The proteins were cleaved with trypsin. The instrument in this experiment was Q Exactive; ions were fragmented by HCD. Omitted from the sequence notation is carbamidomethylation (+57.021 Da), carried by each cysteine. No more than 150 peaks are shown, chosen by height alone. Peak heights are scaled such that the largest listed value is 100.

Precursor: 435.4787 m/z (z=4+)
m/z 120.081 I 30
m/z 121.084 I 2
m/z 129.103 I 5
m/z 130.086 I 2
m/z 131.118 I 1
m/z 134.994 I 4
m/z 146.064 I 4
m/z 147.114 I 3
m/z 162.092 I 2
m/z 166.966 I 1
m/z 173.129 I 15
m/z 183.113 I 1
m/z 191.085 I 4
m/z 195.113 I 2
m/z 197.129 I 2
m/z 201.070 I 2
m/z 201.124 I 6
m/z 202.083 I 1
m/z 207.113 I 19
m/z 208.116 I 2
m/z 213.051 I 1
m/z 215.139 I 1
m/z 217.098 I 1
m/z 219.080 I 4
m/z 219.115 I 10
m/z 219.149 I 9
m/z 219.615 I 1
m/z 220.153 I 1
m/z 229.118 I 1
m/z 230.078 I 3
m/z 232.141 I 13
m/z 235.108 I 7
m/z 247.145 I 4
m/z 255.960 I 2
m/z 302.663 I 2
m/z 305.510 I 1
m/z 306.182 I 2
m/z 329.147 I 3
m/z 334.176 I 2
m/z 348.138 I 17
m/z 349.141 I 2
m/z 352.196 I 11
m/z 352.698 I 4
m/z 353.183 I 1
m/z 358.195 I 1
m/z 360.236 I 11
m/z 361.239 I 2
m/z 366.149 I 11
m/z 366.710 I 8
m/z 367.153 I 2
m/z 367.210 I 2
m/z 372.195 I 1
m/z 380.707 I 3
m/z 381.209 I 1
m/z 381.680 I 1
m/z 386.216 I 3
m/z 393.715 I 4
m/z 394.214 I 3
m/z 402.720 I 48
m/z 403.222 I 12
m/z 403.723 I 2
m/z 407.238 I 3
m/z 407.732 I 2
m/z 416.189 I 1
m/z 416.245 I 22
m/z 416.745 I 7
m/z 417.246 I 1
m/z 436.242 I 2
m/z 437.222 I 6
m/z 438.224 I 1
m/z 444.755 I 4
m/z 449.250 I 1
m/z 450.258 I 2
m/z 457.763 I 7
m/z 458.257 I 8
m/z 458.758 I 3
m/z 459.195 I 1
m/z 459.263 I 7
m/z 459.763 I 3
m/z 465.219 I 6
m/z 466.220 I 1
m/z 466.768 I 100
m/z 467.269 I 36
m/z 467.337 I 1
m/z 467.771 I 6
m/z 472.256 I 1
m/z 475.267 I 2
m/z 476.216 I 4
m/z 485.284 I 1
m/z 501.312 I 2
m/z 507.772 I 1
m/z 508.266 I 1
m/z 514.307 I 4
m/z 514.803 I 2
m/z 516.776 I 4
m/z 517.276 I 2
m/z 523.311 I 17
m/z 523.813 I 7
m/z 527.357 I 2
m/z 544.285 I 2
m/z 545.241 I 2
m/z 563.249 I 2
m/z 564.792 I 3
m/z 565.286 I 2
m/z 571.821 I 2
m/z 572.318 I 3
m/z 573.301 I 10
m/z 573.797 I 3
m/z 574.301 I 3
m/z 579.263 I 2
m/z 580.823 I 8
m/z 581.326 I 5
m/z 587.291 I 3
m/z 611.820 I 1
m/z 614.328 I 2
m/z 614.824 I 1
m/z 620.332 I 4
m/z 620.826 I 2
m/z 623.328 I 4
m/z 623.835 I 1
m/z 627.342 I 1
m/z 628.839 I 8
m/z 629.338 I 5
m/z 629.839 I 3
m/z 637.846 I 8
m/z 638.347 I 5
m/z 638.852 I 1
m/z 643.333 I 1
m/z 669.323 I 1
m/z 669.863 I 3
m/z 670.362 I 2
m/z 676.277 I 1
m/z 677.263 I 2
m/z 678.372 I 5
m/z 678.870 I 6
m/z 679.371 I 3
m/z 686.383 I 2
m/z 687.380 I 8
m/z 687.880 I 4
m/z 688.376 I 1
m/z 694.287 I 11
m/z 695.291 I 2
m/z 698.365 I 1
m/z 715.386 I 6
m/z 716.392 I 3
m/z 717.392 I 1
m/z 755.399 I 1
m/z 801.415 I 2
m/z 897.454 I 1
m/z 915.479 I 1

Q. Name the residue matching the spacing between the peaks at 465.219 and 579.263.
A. Taking the difference yields 114.044, in agreement with asparagine (N), residue mass 114.043.

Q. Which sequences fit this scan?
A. MSFVNDLTVTRDGRK (very high)

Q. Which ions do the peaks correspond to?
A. 147.114 y1, 360.236 y3, 475.267 y4, 366.710 y6++, 416.245 y7++, 466.768 y8++, 523.311 y9++, 580.823 y10++, 637.846 y11++, 687.380 y12++, 402.720 y14++++, 219.080 b2, 366.149 b3, 465.219 b4, 579.263 b5, 694.287 b6, 129.103 y1-H2O, 130.086 y1-NH3, 715.386 y6-NH3, 358.195 y6-NH3++, 407.238 y7-H2O++, 407.732 y7-NH3++, 457.763 y8-H2O++, 458.257 y8-NH3++, 514.307 y9-H2O++, 571.821 y10-H2O++, 628.839 y11-H2O++, 678.372 y12-H2O++, 678.870 y12-NH3++, 201.070 b2-H2O, 348.138 b3-H2O, 676.277 b6-H2O, 677.263 b6-NH3, 191.085 a2, 437.222 a4, 173.129 int TV-CO, 183.113 int TV-H2O, 197.129 int LT-H2O, 201.124 int TV, 202.083 int ND-CO, 207.113 int SF-CO, 215.139 int LT, 217.098 int SF-H2O, 219.149 int FV-CO, 229.118 int DL, 230.078 int ND, 235.108 int SF, 247.145 int FV, 329.147 int VND, 334.176 int SFV, 472.256 int VTRD, 476.216 int FVND, 120.081 imm. F, 121.084 imm. F iso1, 208.116 int SF-CO iso1, 220.153 int FV-CO iso1, 349.141 b3-H2O iso1, 361.239 y3 iso1, 367.153 b3 iso1, 367.210 y6++ iso1, 416.745 y7++ iso1, 417.246 y7++ iso2, 438.224 a4 iso1, 458.758 y8-NH3++ iso1, 466.220 b4 iso1, 467.269 y8++ iso1, 467.771 y8++ iso2, 523.813 y9++ iso1, 572.318 y10-H2O++ iso1, 581.326 y10++ iso1, 629.338 y11-H2O++ iso1, 629.839 y11-H2O++ iso2, 638.347 y11++ iso1, 638.852 y11++ iso2, 679.371 y12-NH3++ iso1, 687.880 y12++ iso1, 688.376 y12++ iso2, 695.291 b6 iso1, 716.392 y6-NH3 iso1, 717.392 y6-NH3 iso2